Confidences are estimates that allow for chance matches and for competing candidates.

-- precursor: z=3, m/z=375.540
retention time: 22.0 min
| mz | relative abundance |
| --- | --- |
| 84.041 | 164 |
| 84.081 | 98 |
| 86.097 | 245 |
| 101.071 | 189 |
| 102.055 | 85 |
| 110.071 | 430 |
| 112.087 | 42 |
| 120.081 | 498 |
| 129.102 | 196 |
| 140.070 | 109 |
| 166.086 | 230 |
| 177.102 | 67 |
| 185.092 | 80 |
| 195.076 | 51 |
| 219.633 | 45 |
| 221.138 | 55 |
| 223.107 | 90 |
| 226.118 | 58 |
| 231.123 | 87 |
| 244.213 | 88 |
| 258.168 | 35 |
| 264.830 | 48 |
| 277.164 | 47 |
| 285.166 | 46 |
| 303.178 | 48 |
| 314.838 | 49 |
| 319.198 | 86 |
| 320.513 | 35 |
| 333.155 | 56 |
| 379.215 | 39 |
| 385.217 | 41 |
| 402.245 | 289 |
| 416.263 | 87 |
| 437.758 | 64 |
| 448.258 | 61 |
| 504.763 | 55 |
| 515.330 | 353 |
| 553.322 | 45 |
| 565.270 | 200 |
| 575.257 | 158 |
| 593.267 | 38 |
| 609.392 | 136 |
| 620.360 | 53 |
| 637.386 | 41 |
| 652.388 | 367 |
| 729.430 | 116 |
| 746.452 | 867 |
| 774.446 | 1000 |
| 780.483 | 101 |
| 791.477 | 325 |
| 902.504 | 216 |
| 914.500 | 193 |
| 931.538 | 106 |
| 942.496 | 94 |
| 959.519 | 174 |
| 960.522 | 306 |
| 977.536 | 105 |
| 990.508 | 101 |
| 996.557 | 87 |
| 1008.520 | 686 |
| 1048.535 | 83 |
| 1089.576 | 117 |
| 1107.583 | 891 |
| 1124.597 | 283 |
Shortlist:
#1 RQRPVHQGF (very strong, 99%)
PTMs: none | Chemical formula: C49H77N19O12 | Calculated mass: 1123.5999 Da | Cleavages seen: 6 of 8 | Neutral mass: 1123.598 Da
Fragment annotation:
immonium Q: 101.07
immonium H: 110.07
immonium R-NH3: 112.09
immonium F: 120.08
y1: 166.09
b3^2: 221.14
y2: 223.11
b2: 285.17
b5^2: 319.20
y3-H2O: 333.16
b6-NH3^2: 379.22
a5: 609.39
b5-NH3: 620.36
b5: 637.39
a6: 746.45
b6: 774.45
b7: 902.50
b8-NH3: 942.50
b8: 959.52
p: 1124.60
Likely also present: ETDKHLQRV [z=3] - y3 402.25, y4 515.33, y5 652.39, y6 780.48, y8 996.56, b8 1008.52

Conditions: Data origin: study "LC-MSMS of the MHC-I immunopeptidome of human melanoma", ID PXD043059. Species sampled: Homo sapiens. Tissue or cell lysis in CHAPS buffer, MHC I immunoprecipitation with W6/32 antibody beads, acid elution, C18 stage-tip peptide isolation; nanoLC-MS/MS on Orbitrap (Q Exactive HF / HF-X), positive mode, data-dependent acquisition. Recorded for this sample: extract: MHC class I immunoprecipitated peptides. The analysis was done without digesting the sample with a protease.